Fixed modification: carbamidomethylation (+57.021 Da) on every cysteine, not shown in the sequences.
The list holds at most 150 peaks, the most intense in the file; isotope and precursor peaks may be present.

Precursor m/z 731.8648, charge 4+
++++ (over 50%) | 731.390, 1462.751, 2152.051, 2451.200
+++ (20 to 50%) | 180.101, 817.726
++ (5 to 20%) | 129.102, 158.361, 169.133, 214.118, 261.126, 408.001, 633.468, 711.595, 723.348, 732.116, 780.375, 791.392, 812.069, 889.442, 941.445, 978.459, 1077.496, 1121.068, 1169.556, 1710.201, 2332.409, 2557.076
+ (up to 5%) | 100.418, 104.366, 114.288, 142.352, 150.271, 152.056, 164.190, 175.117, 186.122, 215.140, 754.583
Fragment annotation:
m/z 175.117: y1
m/z 791.392: y13^2
m/z 978.459: y16^2
m/z 2152.051: y18
m/z 1169.556: y20^2
m/z 2451.200: y21
m/z 817.726: y21^3
m/z 261.126: b2
m/z 186.122: int(KG)
m/z 214.118: int(NV)
Best candidate: IM[Oxidation]NVLGEPVDMKGEIGEEERWAIHR
Chance of being right: 0.90
Lower-ranked matches: n/a
Molecular formula: C126H202N36O40S2
Calculated monoisotopic mass: 2923.4320 Da
Cleavages seen: 7 of 24
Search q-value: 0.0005
Taxon: Escherichia coli
Residues the ladder does not order: I1-M2, N3-V4, G6-E7, P8-V9, D10-K12, G13-H24

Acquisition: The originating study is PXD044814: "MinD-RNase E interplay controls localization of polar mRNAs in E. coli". The sample was prepared from Escherichia coli. Experimental condition: strain: chi1488 (minicell-producing); material: minicells (cell poles); extract: anti-GFP pull-down of MS2-GFP-bound RNA, on-bead tryptic digest. Proteins were proteolysed with trypsin. The mass spectrometer used for acquisition was Q Exactive Plus. Multiply charged fragments may be listed at their singly charged m/z, since the data were charge-deconvoluted.